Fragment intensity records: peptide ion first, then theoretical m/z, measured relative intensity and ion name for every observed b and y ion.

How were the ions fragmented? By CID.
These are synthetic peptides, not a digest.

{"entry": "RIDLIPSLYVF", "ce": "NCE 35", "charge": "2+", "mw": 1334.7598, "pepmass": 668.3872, "mz_array": [265.155, 428.218, 454.782, 498.303, 536.313, 585.848, 611.388, 725.387, 908.556, 1071.620, 1170.688], "intensity_array": [4.0, 3.0, 3.0, 1.0, 40.0, 100.0, 39.0, 30.0, 11.0, 17.0, 2.0], "ann": ["y2", "y3", "b8(2+)", "b4", "b9(2+)", "b10(2+)", "b5", "y6", "b8", "b9", "b10"]}

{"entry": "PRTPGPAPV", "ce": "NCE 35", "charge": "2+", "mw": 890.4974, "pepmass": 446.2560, "mz_array": [215.139, 254.161, 339.190, 355.209, 387.716, 509.283, 537.303, 638.351, 677.373], "intensity_array": [64.0, 1.0, 5.0, 3.0, 13.0, 2.0, 2.0, 1.0, 100.0], "ann": ["y2", "b2", "b7(2+)", "b3", "b8(2+)", "b5", "y6", "y7", "b7"]}

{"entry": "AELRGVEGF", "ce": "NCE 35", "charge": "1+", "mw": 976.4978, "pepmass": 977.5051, "mz_array": [470.272, 527.294, 626.362, 664.341, 755.405, 777.425, 812.426], "intensity_array": [6.0, 2.0, 2.0, 1.0, 31.0, 100.0, 4.0], "ann": ["b4", "b5", "b6", "y6", "b7", "y7", "b8"]}

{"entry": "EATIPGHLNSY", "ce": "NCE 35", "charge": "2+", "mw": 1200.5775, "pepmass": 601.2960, "mz_array": [269.113, 302.135, 383.156, 394.190, 410.222, 415.219, 450.732, 501.256, 510.759, 512.271, 536.775, 569.293, 690.321, 706.352, 787.373, 819.436, 900.457, 933.479, 1001.505, 1020.511], "intensity_array": [4.0, 4.0, 1.0, 3.0, 3.0, 9.0, 1.0, 8.0, 6.0, 2.0, 2.0, 7.0, 3.0, 2.0, 100.0, 2.0, 7.0, 5.0, 4.0, 1.0], "ann": ["y2", "b3", "y3", "y7(2+)", "b8(2+)", "b4", "y8(2+)", "y9(2+)", "b10(2+)", "b5", "y10(2+)", "b6", "y6", "b7", "y7", "b8", "y8", "b9", "y9", "b10"]}

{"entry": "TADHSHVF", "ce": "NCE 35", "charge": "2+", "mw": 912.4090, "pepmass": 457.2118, "mz_array": [166.086, 173.092, 265.155, 288.119, 313.656, 325.138, 371.169, 374.672, 402.214, 406.688, 425.178, 489.246, 626.305, 649.269, 741.331, 748.337], "intensity_array": [8.0, 4.0, 13.0, 4.0, 4.0, 17.0, 17.0, 100.0, 2.0, 6.0, 5.0, 5.0, 6.0, 38.0, 10.0, 10.0], "ann": ["y1", "b2", "y2", "b3", "y5(2+)", "b6(2+)", "y6(2+)", "b7(2+)", "y3", "y7(2+)", "b4", "y4", "y5", "b6", "y6", "b7"]}

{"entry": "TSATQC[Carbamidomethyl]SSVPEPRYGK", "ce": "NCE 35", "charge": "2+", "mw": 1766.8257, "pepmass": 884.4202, "mz_array": [361.172, 367.198, 489.230, 620.352, 640.309, 649.261, 701.325, 736.293, 749.394, 754.862, 790.380, 811.367, 823.325, 846.447, 922.393, 945.515, 1032.547, 1119.579, 1148.489, 1279.610, 1401.643, 1407.669], "intensity_array": [3.0, 2.0, 1.0, 38.0, 3.0, 2.0, 2.0, 1.0, 4.0, 4.0, 7.0, 4.0, 3.0, 100.0, 8.0, 13.0, 6.0, 7.0, 5.0, 11.0, 2.0, 1.0], "ann": ["b4", "y3", "b5", "y5", "y11(2+)", "b6", "b13(2+)", "b7", "y6", "y13(2+)", "y14(2+)", "b15(2+)", "b8", "y7", "b9", "y8", "y9", "y10", "b11", "y11", "b13", "y12"]}

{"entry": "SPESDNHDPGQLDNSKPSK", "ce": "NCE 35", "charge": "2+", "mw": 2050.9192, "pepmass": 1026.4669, "mz_array": [331.198, 516.194, 643.323, 660.367, 696.787, 767.295, 775.394, 797.324, 861.372, 869.903, 882.322, 888.479, 934.424, 953.414, 1016.537, 1073.559, 1164.455, 1170.611, 1277.539, 1285.638, 1392.566, 1506.609, 1536.740, 1721.736], "intensity_array": [1.0, 4.0, 3.0, 9.0, 2.0, 6.0, 6.0, 2.0, 8.0, 4.0, 79.0, 3.0, 8.0, 5.0, 2.0, 2.0, 5.0, 100.0, 2.0, 5.0, 13.0, 2.0, 9.0, 4.0], "ann": ["y3", "b5", "y12(2+)", "y6", "b13(2+)", "b7", "y7", "b15(2+)", "b16(2+)", "y16(2+)", "b8", "y8", "y17(2+)", "b18(2+)", "y9", "y10", "b11", "y11", "b12", "y12", "b13", "b14", "y14", "b16"]}

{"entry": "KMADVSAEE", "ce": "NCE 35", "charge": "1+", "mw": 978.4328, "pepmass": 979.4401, "mz_array": [331.180, 435.172, 446.207, 534.241, 545.275, 632.307, 649.268, 703.344, 720.305, 832.387, 851.345], "intensity_array": [4.0, 2.0, 22.0, 2.0, 35.0, 19.0, 2.0, 45.0, 5.0, 100.0, 6.0], "ann": ["b3", "y4", "b4", "y5", "b5", "b6", "y6", "b7", "y7", "b8", "y8"]}

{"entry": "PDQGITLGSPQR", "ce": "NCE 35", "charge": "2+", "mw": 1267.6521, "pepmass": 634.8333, "mz_array": [213.087, 341.146, 379.711, 398.167, 400.230, 464.764, 487.262, 511.251, 528.793, 544.284, 612.299, 657.368, 725.383, 758.416, 782.404, 869.436, 871.500, 928.521, 1056.580, 1094.548, 1171.607], "intensity_array": [6.5, 12.9, 3.2, 6.5, 25.8, 6.5, 16.1, 22.6, 12.9, 64.5, 9.7, 29.0, 12.9, 100.0, 6.5, 6.5, 16.1, 38.7, 9.7, 6.5, 3.2], "ann": ["b2", "b3", "y7(2+)", "b4", "y3", "y9(2+)", "y4", "b5", "y10(2+)", "y5", "b6", "y6", "b7", "y7", "b8", "b9", "y8", "y9", "y10", "b11", "y11"]}

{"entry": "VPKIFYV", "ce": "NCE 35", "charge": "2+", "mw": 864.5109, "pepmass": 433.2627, "mz_array": [197.128, 281.150, 325.223, 374.723, 383.729, 585.376, 669.397, 748.439, 766.450], "intensity_array": [4.0, 10.0, 3.0, 19.0, 100.0, 10.0, 17.0, 31.0, 38.0], "ann": ["b2", "y2", "b3", "b6(2+)", "y6(2+)", "b5", "y5", "b6", "y6"]}

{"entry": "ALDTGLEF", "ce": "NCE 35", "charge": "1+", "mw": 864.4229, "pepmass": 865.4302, "mz_array": [300.155, 401.203, 458.225, 465.234, 566.282, 571.309, 681.309, 700.351, 794.393], "intensity_array": [1.0, 6.0, 8.0, 1.0, 9.0, 42.0, 9.0, 100.0, 1.0], "ann": ["b3", "b4", "b5", "y4", "y5", "b6", "y6", "b7", "y7"]}

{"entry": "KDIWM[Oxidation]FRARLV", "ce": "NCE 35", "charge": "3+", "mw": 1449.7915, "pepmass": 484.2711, "mz_array": [454.760, 547.800, 604.342, 661.856, 667.364], "intensity_array": [1.0, 7.0, 16.0, 100.0, 6.0], "ann": ["y7(2+)", "y8(2+)", "y9(2+)", "y10(2+)", "b10(2+)"]}

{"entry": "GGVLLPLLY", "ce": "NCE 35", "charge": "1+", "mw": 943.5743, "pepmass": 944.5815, "mz_array": [295.165, 408.249, 440.287, 505.302, 537.340, 618.386, 650.424, 731.470, 763.508], "intensity_array": [2.0, 4.0, 6.0, 43.0, 5.0, 5.0, 27.0, 1.0, 100.0], "ann": ["y2", "y3", "b5", "y4", "b6", "y5", "b7", "y6", "b8"]}

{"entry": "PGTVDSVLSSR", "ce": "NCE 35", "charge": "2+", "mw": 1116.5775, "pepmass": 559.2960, "mz_array": [256.129, 262.151, 349.183, 355.198, 462.267, 470.225, 648.367, 656.325, 763.394, 769.409, 862.463, 963.511, 1020.532], "intensity_array": [17.9, 7.7, 28.2, 12.8, 38.5, 74.4, 97.4, 7.7, 100.0, 7.7, 33.3, 25.6, 23.1], "ann": ["b3", "y2", "y3", "b4", "y4", "b5", "y6", "b7", "y7", "b8", "y8", "y9", "y10"]}